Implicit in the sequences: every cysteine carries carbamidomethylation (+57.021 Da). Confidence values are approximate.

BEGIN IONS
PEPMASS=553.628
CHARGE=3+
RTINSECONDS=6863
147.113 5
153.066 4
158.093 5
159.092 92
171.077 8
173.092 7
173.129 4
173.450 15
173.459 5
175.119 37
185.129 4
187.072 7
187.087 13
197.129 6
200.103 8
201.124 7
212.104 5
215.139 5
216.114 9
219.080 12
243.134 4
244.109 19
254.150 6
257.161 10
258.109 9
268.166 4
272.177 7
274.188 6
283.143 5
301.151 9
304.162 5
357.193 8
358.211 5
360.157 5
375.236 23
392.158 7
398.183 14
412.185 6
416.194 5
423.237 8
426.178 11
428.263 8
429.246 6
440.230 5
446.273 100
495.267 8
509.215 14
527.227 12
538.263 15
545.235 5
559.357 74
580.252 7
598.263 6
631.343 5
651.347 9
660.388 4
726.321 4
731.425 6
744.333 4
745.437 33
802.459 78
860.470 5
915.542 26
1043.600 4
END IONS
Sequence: EGAWTAQLGWIATVR, probability 99%
Chemical formula: C76H115N21O21
Theoretical neutral mass: 1657.8576 Da
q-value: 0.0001
Protein: Pyridoxamine 5'-phosphate oxidase family protein (pdxH2, D5RCF9)
Location: 18-32
Taxon: Fusobacterium nucleatum
Annotated peaks: y1-NH3 at 158.093, Imm-W at 159.092, int(TA) at 173.092, int(TV-CO) at 173.129, y1 at 175.119, int(IA) at 185.129, b2 at 187.072, int(AQ) at 200.103, int(TV) at 201.124, int(GW-CO) at 216.114, int(GW) at 244.109, y2-NH3 at 257.161, b3 at 258.109, y2 at 274.188, int(TAQ-H2O) at 283.143, int(TAQ) at 301.151, int(LGW) at 357.193, y3-NH3 at 358.211, y3 at 375.236, int(GAWT) at 416.194, b4-H2O at 426.178, y4-H2O at 428.263, y4-NH3 at 429.246, y4 at 446.273, b5-H2O at 527.227, b5 at 545.235, y5 at 559.357, b6-H2O at 598.263, b7-H2O at 726.321, b7 at 744.333, y6 at 745.437, y7 at 802.459, y8 at 915.542, y9 at 1043.600

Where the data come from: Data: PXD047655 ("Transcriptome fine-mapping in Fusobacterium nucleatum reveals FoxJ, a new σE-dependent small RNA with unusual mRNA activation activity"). The sample was sourced from Fusobacterium nucleatum subsp. nucleatum ATCC 23726. Conditions of this sample: strain: ATCC 23726; material: cells; genome: NZ_CP028109.1. Cleaved with trypsin. The instrument in this experiment was Orbitrap Fusion; ions were fragmented by HCD.